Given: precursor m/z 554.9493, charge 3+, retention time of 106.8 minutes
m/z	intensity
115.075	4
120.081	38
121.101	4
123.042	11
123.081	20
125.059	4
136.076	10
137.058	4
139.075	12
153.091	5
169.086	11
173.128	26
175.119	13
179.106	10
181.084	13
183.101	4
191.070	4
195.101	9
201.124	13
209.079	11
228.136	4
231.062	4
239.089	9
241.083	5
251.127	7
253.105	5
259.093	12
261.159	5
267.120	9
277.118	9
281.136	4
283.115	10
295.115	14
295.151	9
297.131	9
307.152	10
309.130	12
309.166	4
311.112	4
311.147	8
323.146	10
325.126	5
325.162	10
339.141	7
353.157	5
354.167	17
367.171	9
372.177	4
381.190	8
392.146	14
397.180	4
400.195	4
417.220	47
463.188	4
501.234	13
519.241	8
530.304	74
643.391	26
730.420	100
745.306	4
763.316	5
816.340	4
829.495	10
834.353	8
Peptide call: EELFEDAVSLLNQR 0.99
Modified residues: none | Elemental formula: C72H115N19O26 | Matched intensity: 60% | Bonds covered: 10 of 13 | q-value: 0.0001 | Source protein: Uncharacterized protein (GL50803_0013651, A0A644EZ44) | Stretches of unproven order: E5-D6, N12-Q13
Ions assigned:
115.075	4	none
120.081	38	F immonium
121.101	4	none
123.042	11	none
123.081	20	none
125.059	4	none
136.076	10	none
137.058	4	none
139.075	12	none
153.091	5	none
169.086	11	none
173.128	26	internal-SL-CO
175.119	13	y1
179.106	10	none
181.084	13	none
183.101	4	none
191.070	4	none
195.101	9	none
201.124	13	internal-SL
209.079	11	none
228.136	4	internal-LN
231.062	4	none
239.089	9	none
241.083	5	b2-H2O
251.127	7	none
253.105	5	none
259.093	12	b2
261.159	5	internal-LF
267.120	9	none
277.118	9	internal-FE
281.136	4	none
283.115	10	none
295.115	14	none
295.151	9	none
297.131	9	none
307.152	10	none
309.130	12	none
309.166	4	none
311.112	4	none
311.147	8	none
323.146	10	none
325.126	5	none
325.162	10	none
339.141	7	none
353.157	5	none
354.167	17	b3-H2O
367.171	9	none
372.177	4	b3
381.190	8	none
392.146	14	internal-FED
397.180	4	none
400.195	4	y3-NH3
417.220	47	y3
463.188	4	none
501.234	13	b4-H2O
519.241	8	b4
530.304	74	y4
643.391	26	y5
730.420	100	y6
745.306	4	b6-H2O
763.316	5	b6
816.340	4	b7-H2O
829.495	10	y7
834.353	8	b7

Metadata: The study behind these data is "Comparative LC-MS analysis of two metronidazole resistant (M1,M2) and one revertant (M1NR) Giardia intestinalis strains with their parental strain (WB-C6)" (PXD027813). Species: Giardia lamblia ATCC 50803. Sample conditions: material: trophozoite cells; medium: TYI-S-33; strain: WB-C6; genotype: parental, metronidazole sensitive. Proteins were proteolysed with trypsin. Instrument: Q Exactive Plus; fragmentation: HCD.